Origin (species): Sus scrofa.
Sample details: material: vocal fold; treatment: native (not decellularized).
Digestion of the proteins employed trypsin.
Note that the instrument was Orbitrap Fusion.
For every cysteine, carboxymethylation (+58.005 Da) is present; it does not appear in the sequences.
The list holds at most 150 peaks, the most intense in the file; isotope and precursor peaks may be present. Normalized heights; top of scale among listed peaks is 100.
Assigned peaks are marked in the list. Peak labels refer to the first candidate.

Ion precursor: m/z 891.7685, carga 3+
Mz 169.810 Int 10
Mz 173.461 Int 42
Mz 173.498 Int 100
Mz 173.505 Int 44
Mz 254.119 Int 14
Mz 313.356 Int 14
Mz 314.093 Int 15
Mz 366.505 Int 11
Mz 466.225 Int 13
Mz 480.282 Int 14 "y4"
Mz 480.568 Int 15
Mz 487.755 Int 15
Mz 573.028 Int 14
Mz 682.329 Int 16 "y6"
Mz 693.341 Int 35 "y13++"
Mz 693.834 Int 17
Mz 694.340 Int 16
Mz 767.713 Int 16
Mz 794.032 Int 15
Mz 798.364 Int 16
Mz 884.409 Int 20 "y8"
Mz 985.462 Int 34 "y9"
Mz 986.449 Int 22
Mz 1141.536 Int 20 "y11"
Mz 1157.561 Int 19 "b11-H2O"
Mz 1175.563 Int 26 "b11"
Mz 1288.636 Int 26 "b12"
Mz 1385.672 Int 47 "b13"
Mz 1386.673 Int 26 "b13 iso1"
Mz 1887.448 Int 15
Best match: QFLLAAEATDDIPFGVTSN[+0.9840]SDVFSK
Conf.: 0.85
Also possible: none close
Modified residues: deamidation on N19
Elemental formula: C120H181N27O42
Error: -0.8 ppm
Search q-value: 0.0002